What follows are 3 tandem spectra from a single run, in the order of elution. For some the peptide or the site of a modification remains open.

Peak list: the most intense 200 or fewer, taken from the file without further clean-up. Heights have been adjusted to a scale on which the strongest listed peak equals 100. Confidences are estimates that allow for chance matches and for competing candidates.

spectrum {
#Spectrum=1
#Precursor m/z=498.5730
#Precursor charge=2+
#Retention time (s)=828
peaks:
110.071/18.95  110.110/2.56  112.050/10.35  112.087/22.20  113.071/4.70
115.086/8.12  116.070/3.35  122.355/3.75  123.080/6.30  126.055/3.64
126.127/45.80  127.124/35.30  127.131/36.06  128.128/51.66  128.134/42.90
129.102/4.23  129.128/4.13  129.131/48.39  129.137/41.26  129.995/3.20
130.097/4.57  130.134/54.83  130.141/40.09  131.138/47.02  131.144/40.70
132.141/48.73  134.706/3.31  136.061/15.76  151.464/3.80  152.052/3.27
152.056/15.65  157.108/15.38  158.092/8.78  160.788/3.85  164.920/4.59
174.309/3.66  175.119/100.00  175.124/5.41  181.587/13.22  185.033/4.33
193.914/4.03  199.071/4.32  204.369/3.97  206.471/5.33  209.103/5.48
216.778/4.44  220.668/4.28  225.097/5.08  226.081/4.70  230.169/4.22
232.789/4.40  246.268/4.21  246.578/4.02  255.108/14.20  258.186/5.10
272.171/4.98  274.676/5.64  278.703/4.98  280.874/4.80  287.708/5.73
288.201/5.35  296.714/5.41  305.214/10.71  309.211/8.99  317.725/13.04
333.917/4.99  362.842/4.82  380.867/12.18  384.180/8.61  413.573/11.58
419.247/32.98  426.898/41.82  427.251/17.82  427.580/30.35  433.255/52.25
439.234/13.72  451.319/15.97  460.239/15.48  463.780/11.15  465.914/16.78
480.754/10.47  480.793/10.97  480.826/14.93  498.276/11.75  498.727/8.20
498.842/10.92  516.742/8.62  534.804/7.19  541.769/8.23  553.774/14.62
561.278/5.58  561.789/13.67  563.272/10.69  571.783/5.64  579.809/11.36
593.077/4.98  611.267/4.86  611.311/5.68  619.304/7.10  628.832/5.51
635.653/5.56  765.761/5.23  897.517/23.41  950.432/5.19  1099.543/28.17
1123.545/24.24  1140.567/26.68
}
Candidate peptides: unassigned

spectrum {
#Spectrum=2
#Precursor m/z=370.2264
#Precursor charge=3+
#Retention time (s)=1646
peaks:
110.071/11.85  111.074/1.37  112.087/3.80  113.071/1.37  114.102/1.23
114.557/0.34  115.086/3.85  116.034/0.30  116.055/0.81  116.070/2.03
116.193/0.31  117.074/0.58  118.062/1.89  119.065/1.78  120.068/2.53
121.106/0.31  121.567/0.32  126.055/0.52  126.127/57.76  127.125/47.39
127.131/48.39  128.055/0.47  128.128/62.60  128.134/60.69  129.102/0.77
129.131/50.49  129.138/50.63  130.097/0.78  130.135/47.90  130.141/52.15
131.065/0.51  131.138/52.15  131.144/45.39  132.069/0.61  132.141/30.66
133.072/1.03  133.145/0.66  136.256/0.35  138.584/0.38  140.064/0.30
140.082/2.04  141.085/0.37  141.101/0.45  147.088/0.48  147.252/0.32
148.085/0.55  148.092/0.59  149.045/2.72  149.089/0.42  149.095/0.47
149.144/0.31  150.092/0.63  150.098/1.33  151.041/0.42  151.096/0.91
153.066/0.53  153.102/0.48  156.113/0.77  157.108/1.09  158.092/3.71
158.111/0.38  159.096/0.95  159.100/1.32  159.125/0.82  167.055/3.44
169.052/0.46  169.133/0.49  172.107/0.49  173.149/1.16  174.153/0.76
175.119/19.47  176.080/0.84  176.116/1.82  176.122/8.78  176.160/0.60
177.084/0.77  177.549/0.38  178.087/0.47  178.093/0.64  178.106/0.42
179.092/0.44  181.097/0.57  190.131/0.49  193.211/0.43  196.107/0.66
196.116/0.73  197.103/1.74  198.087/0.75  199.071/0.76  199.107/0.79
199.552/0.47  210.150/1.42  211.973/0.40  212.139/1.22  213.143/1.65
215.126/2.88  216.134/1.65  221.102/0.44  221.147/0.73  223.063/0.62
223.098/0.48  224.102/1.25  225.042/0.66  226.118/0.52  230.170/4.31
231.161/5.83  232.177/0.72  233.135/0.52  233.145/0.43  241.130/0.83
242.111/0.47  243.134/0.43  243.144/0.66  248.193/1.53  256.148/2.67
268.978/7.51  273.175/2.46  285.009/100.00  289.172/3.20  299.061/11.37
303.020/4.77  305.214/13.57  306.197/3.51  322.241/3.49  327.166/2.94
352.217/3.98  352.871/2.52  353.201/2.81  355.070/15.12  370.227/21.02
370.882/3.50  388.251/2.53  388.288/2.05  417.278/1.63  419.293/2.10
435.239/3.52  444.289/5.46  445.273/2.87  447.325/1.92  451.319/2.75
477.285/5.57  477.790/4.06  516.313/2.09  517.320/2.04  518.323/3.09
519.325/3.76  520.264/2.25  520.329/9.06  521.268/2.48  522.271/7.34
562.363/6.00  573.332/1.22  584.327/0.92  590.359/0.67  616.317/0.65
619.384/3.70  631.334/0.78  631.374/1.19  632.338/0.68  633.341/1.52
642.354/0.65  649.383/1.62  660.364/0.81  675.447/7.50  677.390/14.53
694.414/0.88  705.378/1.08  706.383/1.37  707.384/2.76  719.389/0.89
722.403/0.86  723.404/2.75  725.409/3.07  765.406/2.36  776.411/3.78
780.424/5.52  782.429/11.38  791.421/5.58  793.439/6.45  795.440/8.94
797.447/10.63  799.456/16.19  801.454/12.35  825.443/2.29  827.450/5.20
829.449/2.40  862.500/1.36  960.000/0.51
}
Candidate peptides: no peptide assigned

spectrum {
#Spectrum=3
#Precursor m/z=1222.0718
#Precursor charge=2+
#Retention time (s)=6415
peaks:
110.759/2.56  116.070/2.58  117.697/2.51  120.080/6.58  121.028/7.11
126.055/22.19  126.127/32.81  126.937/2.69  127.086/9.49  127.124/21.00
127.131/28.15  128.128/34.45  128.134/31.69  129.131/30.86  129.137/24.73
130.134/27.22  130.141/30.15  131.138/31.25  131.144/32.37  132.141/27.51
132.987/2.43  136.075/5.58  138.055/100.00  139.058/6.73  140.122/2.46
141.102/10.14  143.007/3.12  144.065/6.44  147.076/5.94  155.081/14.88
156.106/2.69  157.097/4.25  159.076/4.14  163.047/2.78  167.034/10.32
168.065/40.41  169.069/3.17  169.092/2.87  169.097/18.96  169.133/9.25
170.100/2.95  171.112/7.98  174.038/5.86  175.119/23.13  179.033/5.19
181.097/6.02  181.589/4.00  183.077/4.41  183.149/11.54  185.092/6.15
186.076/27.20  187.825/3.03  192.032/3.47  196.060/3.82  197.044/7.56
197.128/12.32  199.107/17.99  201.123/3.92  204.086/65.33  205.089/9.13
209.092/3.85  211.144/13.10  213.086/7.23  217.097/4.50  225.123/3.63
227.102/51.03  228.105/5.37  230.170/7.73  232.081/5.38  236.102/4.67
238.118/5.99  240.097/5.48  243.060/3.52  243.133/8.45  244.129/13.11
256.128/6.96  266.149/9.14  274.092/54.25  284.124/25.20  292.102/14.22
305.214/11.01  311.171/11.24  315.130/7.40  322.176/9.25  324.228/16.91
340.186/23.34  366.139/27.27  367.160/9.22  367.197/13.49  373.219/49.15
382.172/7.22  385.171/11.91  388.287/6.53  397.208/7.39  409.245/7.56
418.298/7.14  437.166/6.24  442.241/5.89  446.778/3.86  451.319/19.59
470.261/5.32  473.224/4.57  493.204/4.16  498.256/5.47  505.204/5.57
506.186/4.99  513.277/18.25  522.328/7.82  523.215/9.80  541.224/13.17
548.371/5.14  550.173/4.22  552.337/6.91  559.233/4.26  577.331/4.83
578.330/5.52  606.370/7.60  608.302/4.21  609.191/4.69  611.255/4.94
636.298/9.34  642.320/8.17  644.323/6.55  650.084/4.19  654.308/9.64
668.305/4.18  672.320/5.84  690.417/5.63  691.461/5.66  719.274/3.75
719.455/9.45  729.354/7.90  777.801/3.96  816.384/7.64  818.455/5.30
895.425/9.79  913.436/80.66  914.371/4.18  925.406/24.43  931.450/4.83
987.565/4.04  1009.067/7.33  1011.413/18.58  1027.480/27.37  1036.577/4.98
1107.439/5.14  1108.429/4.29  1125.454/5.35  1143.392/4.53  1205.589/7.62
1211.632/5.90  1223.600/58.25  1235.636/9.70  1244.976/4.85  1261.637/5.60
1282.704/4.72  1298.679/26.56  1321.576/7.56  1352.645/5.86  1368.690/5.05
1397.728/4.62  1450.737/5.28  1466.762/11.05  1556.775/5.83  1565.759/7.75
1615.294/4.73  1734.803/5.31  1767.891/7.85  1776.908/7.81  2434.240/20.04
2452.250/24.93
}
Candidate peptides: none found

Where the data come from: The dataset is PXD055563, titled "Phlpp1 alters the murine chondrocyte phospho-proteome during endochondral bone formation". Taxonomy: Mus musculus. Recorded for this sample: material: chondrocytes; extract: phosphopeptide enriched (Fe-NTA); fraction: 08. Proteolytic enzyme: trypsin. MS/MS acquired on Orbitrap Fusion Lumos.